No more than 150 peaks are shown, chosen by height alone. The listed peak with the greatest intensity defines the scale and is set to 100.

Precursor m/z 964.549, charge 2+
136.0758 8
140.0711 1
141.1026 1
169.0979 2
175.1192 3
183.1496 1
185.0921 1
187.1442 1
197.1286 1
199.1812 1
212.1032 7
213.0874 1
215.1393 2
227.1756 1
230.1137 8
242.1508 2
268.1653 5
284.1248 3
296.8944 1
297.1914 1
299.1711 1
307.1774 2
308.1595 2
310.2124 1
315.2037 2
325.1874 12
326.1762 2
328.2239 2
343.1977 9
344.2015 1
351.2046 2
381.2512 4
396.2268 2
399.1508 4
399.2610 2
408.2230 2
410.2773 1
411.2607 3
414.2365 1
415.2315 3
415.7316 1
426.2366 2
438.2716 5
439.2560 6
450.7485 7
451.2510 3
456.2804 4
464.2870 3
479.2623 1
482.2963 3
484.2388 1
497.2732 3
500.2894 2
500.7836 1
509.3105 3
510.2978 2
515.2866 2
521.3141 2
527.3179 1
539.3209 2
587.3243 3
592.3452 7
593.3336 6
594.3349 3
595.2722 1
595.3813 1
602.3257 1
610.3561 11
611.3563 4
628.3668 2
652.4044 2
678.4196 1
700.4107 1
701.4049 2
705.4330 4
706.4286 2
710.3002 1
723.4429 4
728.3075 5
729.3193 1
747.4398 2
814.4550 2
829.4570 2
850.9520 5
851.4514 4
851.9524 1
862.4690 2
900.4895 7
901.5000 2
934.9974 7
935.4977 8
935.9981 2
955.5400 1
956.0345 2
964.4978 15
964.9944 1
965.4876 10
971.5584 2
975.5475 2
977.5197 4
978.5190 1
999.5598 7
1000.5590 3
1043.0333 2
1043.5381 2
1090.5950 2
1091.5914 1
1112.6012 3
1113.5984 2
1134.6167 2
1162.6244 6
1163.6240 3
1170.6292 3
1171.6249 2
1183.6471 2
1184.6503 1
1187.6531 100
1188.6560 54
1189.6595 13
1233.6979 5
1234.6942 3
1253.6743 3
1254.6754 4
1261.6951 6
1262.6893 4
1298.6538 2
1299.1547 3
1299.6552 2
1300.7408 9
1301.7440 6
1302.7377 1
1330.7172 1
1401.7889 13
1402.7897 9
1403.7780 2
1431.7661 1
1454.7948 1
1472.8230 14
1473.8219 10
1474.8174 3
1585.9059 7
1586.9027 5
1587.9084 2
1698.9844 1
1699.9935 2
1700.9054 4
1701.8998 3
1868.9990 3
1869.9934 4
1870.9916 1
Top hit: QTIIATIPIYNIGGALNR
Conf.: 0.99
PTMs: none | Share of listed intensity explained: 59% | Bond coverage: 12 of 17 | Neutral mass: 1927.083 Da
Assigned peaks: y11 1187.6531, y11 isotope 1188.6560, y14 1472.8230, y11 2nd isotope 1189.6595, y13 1401.7889, b3-18 325.1874, b6-18 610.3561, y14 isotope 1473.8219, y12 1300.7408, b3 343.1977, y13 isotope 1402.7897, b2 230.1137, immonium Y 136.0758, y15 1585.9059, b2-18 212.1032, y12 isotope 1301.7440, b4-17 439.2560, y15 isotope 1586.9027, b4-18 438.2716, y9 977.5197, b4 456.2804, b6-18 isotope 611.3563, b7-18 723.4429, b5-18 509.3105, y11-17 1170.6292, y6 587.3243, y1 175.1192, y14 2nd isotope 1474.8174, internal TI 215.1393, internal TII 328.2239, y8 814.4550, y13^2 701.4049, y11-17 isotope 1171.6249, y15 2nd isotope 1587.9084, internal GAL 242.1508, y16 isotope 1699.9935, b6 628.3668, y10 1090.5950, b3-17 326.1762, a3 315.2037, parent-17^2 956.0345, internal TIIA 399.2610, b5-17 510.2978, internal II 227.1756, y16 1698.9844, y12 2nd isotope 1302.7377, internal TI-28 187.1442, y7 700.4107, y14-18 1454.7948, internal TI-18 197.1286, b2-17 213.0874, b5 527.3179, internal TII-18 310.2124, internal II-28 199.1812, parent-18^2 955.5400, y10 isotope 1091.5914, b3 isotope 344.2015, y9 isotope 978.5190, internal ALN 299.1711
Another precursor seems to contribute: RGSITSVQAVYVPADDLTDPAPATTFAHLDATTVLSR/4 at m/z 965.00, with b6 602.3257, y7 747.4398, b8 829.4570, y8 862.4690, b9 900.4895, y9 975.5475, b10 999.5598, y10 1112.6012, b11 1162.6244, y11 1183.6471, b12 1261.6951, y12 1330.7172, y13 1431.7661, y16 1700.9054, y18 1868.9990

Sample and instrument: The sample originates from Maribacter sp. MAR_2009_72. Experimental condition: strain: MAR_2009_72 (DSM 29384); material: cells; medium: HaHa_100V with 0.3 g/L casamino acids; treatment: galactose; dose: 2 g/L; time: harvest at OD600 0.25. The peptides come from proteins digested with trypsin. These are HCD spectra acquired on Q Exactive HF.